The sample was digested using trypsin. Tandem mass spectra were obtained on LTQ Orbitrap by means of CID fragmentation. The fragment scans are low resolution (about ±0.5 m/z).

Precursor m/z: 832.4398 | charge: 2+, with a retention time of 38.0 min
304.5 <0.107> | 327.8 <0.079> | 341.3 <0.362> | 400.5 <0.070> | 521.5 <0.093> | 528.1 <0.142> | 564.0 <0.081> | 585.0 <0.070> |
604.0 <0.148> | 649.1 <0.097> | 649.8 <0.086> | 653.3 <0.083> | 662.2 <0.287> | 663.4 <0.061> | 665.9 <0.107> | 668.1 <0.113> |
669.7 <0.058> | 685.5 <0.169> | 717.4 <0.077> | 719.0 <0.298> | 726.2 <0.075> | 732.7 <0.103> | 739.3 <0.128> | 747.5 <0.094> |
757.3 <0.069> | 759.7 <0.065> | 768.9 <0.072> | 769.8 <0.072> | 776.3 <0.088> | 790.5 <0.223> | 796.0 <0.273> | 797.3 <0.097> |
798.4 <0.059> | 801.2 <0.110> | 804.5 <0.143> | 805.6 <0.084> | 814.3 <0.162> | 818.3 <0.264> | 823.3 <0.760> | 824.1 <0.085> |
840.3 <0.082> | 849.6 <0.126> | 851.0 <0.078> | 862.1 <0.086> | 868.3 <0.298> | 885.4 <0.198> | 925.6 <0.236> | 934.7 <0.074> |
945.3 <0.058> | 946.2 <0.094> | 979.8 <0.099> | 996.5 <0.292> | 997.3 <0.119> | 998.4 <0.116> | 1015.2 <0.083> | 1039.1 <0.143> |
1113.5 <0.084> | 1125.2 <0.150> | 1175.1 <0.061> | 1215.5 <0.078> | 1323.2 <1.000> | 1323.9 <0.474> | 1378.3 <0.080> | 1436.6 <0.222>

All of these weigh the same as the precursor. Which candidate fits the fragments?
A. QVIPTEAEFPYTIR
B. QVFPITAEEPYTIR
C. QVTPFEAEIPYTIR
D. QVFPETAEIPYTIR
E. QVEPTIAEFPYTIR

Which one? A, QVIPTEAEFPYTIR. In terms of matched b and y ions, the counts are 14 for A, 6 for B, 5 for C, 4 for D and 10 for E.

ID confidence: confident
Fragment matches:
| m/z | ion |
|---|---|
| 649.1 | y5 |
| 925.6 | y7 |
| 996.5 | y8 |
| 1323.2 | y11 |
| 662.2 | y11++ |
| 1436.6 | y12 |
| 719.0 | y12++ |
| 341.3 | b3 |
| 668.1 | b6 |
| 739.3 | b7 |
| 868.3 | b8 |
| 1015.2 | b9 |
| 823.3 | p-H2O++ |